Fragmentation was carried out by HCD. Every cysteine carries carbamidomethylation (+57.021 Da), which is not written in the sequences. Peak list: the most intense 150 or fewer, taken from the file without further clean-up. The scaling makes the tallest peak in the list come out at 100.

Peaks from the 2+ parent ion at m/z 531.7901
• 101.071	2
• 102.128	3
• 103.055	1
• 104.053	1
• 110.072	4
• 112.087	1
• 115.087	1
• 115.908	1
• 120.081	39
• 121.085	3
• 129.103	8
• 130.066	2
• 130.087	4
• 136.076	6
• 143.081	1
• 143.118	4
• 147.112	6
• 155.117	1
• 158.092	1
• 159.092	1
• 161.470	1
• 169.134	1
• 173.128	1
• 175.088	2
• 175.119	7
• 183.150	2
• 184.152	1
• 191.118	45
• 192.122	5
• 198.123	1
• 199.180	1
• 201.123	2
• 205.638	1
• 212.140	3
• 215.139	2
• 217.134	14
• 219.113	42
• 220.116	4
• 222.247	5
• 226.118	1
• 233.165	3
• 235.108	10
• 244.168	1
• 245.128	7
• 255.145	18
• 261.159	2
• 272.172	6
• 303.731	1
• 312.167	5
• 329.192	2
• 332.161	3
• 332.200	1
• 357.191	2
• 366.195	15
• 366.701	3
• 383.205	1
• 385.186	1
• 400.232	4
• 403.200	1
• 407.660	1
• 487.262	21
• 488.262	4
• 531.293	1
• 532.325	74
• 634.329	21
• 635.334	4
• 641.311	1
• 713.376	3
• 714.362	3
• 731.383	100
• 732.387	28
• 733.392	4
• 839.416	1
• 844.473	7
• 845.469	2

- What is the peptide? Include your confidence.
  #1 AFIPFSAGPR	almost certain, 99%

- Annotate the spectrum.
  112.087 [immonium R-NH3]; 120.081 [immonium F]; 121.085 [immonium F 13C]; 158.092 [y1-NH3]; 175.119 [y1]; 191.118 [a2]; 192.122 [a2 13C]; 217.134 [int(PF-CO)]; 219.113 [b2]; 220.116 [b2 13C]; 226.118 [int(AGP)]; 233.165 [int(FI-CO)]; 235.108 [int(FS)]; 245.128 [int(PF)]; 255.145 [y2-NH3]; 261.159 [int(FI)]; 272.172 [y2]; 312.167 [y3-NH3]; 329.192 [y3]; 332.161 [int(PFS)]; 332.200 [b3]; 357.191 [y7-H2O++]; 366.195 [y7++]; 366.701 [y7++ 13C]; 383.205 [y4-NH3]; 400.232 [y4]; 403.200 [int(PFSA)]; 487.262 [y5]; 488.262 [y5 13C]; 634.329 [y6]; 635.334 [y6 13C]; 713.376 [y7-H2O]; 714.362 [y7-NH3]; 731.383 [y7]; 732.387 [y7 13C]; 733.392 [y7 13C2]; 844.473 [y8]; 845.469 [y8 13C]

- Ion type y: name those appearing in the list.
  y1, y2, y3, y4, y5, y6, y7 and y8.

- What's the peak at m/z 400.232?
  The ion y4 accounts for m/z 400.232: the last 4 residues (AGPR), charge 1+.